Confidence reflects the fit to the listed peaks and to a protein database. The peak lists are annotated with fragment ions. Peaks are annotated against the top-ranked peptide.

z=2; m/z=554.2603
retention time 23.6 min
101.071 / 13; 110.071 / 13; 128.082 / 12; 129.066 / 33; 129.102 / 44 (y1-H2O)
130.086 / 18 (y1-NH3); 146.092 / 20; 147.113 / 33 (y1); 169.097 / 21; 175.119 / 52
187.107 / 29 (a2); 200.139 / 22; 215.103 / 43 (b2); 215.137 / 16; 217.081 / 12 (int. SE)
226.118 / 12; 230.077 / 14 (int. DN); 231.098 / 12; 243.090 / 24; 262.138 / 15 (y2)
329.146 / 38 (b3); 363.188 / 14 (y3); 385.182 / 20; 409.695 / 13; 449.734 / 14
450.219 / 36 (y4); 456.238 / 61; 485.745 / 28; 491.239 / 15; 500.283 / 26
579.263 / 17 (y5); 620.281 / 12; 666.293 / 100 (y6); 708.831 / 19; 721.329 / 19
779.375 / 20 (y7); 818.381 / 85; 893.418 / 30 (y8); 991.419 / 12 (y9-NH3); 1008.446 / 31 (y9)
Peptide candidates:
1) VDNISESTDK (confidence 99%)
Modified residues: none | Chemical formula: C44H74N12O21 | Calculated monoisotopic mass: 1106.5091 Da | Bonds covered: 9 of 9 | From protein: PHD finger protein 3 (PHF3, Q92576) | Protein positions: 1527-1536 | Protein's organism: Homo sapiens | Order taken from the database: none

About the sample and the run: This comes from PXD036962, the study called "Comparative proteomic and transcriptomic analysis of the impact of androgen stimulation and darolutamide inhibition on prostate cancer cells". The biological material was derived from Homo sapiens. Conditions of this sample: strain: VCaP; material: prostate cancer cell line. Proteins were subjected to digestion with trypsin. MS instrument: Q Exactive Plus | fragmentation: HCD.